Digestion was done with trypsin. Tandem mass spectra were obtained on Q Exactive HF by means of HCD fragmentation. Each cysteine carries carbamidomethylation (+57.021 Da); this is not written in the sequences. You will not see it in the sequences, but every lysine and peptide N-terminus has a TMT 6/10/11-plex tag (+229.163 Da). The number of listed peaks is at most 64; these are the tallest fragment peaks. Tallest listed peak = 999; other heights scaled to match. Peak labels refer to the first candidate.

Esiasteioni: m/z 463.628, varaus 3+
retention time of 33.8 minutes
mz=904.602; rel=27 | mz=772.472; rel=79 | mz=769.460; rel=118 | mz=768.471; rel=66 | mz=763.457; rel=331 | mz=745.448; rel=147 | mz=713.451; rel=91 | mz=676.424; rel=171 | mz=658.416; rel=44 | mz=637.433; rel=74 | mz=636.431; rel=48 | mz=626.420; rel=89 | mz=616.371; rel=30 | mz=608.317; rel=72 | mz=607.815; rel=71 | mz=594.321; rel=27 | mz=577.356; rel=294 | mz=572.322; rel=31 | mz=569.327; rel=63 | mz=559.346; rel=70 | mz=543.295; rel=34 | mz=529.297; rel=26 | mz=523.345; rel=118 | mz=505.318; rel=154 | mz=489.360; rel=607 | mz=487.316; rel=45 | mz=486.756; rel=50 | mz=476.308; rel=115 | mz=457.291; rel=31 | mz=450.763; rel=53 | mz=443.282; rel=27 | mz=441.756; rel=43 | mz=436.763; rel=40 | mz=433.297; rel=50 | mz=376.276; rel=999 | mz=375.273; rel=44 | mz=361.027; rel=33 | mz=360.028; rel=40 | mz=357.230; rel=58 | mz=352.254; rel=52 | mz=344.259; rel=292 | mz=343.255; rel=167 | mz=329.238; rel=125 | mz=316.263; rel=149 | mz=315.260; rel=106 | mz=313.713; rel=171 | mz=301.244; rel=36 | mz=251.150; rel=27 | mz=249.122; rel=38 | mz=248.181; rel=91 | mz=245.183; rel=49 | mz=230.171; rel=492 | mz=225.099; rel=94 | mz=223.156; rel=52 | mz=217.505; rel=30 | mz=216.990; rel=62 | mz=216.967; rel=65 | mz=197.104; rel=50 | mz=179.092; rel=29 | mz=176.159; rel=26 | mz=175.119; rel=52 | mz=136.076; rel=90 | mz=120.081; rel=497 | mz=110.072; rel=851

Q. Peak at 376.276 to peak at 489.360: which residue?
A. Gap: 113.084 | Match: leucine or isoleucine (L/I) | Residue mass: 113.084

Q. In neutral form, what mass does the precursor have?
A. 1387.862 Da = 3 × (m/z − 1.00728).

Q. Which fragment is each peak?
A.
110.072  H immonium
120.081  F immonium
197.104  int SH-CO
223.156  int HI-CO
225.099  int SH
230.171  cleaved tag
245.183  y2++
249.122  int FT
251.150  int HI
301.244  a1
313.713  y3++
329.238  b1
357.230  y4++
376.276  y1
441.756  b6-H2O++
450.763  b6++
457.291  y6++
476.308  b2
489.360  y2
559.346  b3-H2O
577.356  b3
626.420  y3
658.416  b4-H2O
676.424  b4
713.451  y4
745.448  b5-H2O
763.457  b5

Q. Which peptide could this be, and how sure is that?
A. VFTVSHIK (99%)